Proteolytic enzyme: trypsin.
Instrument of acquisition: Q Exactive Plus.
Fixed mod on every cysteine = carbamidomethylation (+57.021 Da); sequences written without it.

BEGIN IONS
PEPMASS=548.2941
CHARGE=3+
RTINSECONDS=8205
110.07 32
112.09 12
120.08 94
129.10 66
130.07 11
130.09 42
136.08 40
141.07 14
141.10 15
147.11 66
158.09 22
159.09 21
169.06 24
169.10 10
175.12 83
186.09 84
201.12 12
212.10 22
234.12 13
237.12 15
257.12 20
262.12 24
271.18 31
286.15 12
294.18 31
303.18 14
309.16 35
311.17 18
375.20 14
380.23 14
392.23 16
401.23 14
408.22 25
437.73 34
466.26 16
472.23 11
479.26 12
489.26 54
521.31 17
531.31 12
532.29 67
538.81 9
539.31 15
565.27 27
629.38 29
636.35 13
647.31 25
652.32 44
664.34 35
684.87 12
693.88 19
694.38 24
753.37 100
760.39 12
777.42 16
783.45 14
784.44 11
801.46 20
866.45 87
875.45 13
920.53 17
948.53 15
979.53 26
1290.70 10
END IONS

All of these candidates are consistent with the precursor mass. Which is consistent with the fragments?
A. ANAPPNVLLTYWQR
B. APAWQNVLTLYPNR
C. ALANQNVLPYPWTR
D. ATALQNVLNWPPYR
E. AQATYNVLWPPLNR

Answer A: ANAPPNVLLTYWQR. Per candidate, the matched b and y ions number 13 for A, 2 for B, 1 for C, 2 for D and 2 for E.

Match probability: 99%
Assigned peaks:
imm. R-17: 112.09
imm. Y: 136.08
internal-AP-28: 141.10
a2: 158.09
imm. W: 159.09
b2-17: 169.06
internal-AP: 169.10
y1: 175.12
b2: 186.09
internal-PN: 212.10
b3: 257.12
y2-17: 286.15
y2: 303.18
internal-PPN: 309.16
internal-PNV: 311.17
internal-PPNV: 408.22
y3-17: 472.23
y3: 489.26
internal-PPNVL: 521.31
b6: 565.27
y10-18^2+: 636.35
b7-17: 647.31
y4: 652.32
b7: 664.34
y11-18^2+: 684.87
y11^2+: 693.88
y11^2+ 13C: 694.38
y5: 753.37
b8-17: 760.39
b8: 777.42
y6: 866.45
y7: 979.53